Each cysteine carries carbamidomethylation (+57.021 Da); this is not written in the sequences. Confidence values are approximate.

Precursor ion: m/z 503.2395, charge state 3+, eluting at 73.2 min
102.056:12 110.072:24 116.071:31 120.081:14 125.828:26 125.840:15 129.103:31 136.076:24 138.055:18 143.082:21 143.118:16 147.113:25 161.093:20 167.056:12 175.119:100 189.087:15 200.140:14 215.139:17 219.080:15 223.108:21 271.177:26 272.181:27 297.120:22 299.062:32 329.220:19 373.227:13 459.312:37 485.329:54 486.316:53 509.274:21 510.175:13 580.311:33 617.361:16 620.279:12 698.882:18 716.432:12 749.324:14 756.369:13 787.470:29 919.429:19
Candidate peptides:
1. STGLTEGLEYEH[Oxidation]R: 35%
Peak annotations: 175.119: y1, 620.279: y4, 749.324: y5, 919.429: y7, 189.087: b2, 161.093: a2, 102.056: immonium E, 110.072: immonium H, 136.076: immonium Y

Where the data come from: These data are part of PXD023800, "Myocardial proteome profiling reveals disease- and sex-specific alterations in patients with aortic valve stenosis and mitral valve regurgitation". Sample species: Homo sapiens. Left ventricular myocardial biopsies from patients with aortic valve stenosis, mitral valve regurgitation and healthy donor hearts were profiled by label-free proteomics to find disease- and sex-specific protein changes. Individual samples were measured on an Orbitrap Fusion, and a pooled reference peptide mix from all groups was measured on a Q Exactive HF-X. Conditions of this sample: run type: pooled QC; method: Q Exactive HF-X, label-free data-dependent acquisition, unfractionated. Proteins were cut into peptides with trypsin. The data were collected using HCD fragmentation.